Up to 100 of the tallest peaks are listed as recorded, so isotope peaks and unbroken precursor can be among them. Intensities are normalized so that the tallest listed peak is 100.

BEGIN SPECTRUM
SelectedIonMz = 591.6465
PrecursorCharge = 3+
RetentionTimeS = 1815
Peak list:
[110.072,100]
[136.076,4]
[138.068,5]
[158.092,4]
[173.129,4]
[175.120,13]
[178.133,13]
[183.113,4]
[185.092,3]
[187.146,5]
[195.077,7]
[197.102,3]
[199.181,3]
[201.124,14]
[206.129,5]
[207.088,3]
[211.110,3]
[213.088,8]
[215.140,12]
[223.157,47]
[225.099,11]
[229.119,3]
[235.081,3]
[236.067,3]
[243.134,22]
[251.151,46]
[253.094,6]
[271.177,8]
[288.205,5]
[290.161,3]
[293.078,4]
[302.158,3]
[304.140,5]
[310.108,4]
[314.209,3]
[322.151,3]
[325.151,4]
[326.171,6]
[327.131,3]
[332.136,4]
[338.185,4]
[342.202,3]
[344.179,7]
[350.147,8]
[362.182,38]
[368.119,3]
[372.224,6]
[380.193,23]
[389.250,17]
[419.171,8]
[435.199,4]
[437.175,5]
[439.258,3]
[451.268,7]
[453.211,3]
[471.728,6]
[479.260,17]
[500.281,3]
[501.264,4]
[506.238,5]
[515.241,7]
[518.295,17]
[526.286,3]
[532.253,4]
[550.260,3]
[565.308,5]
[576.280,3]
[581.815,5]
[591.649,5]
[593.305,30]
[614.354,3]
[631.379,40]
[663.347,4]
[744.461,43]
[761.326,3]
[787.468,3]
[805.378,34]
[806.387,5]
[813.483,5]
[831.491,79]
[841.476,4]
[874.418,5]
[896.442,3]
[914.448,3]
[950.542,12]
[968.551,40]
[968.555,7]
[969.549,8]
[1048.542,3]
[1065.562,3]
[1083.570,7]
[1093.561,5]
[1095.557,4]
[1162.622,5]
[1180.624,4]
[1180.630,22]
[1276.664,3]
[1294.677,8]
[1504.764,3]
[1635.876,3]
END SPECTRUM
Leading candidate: HLEVNPDHSIIETLR
Est. probability: 0.99
Competing matches: n/a
Formula: C77H125N23O25
Matched intensity: 86%
Precursor neutral mass: 1771.918 Da
Residues the ladder does not order: none
What each peak is: 110.072 = immonium H; 831.491 = y7; 223.157 = a2; 251.151 = b2; 744.461 = y6; 968.551 = y8; 631.379 = y5; 362.182 = b3-H2O; 805.378 = b7; 593.305 = b5; 380.193 = b3; 1180.630 = y10; 243.134 = internal LE; 389.250 = y3; 518.295 = y4; 479.260 = b4; 201.124 = internal SI; 175.120 = y1; 950.542 = y8-H2O; 215.140 = internal TL; 225.099 = internal HS; 213.088 = internal PD; 271.177 = y2-NH3; 1294.677 = y11; 969.549 = y8 iso1; 350.147 = internal PDH; 451.268 = a4; 515.241 = b9^2; 1083.570 = y9; 344.179 = internal IET; 471.728 = b8^2; 253.094 = internal DH; 326.171 = internal IET-H2O; 372.224 = y3-NH3; 288.205 = y2; 506.238 = b9-H2O^2; 187.146 = internal TL-CO; 581.815 = y10-H2O^2; 806.387 = b7 iso1; 591.649 = parent^3; 565.308 = a5; 813.483 = y7-H2O; 1162.622 = y10-H2O; 437.175 = internal PDHS; 501.264 = y4-NH3; 338.185 = internal HSI; 158.092 = y1-NH3; 663.347 = internal PDHSII; 183.113 = internal SI-H2O; 173.129 = internal SI-CO; 229.119 = internal EV; 614.354 = y5-NH3; 576.280 = b5-NH3; 550.260 = internal PDHSI; 314.209 = internal SII; 207.088 = internal HS-H2O; 1635.876 = y14; 453.211 = internal DHSI; 500.281 = y4-H2O; 1065.562 = y9-H2O; 1504.764 = y13-H2O; 185.092 = internal PD-CO; 197.102 = internal HS-CO; 327.131 = internal NPD; 342.202 = internal LEV; 1276.664 = y11-H2O

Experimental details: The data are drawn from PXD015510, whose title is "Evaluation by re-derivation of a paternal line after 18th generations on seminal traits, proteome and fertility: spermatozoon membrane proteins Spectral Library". Derived from Oryctolagus cuniculus cuniculus. Sample conditions: strain: paternal line R; material: spermatozoa. Protease: trypsin. Recorded on TripleTOF 5600.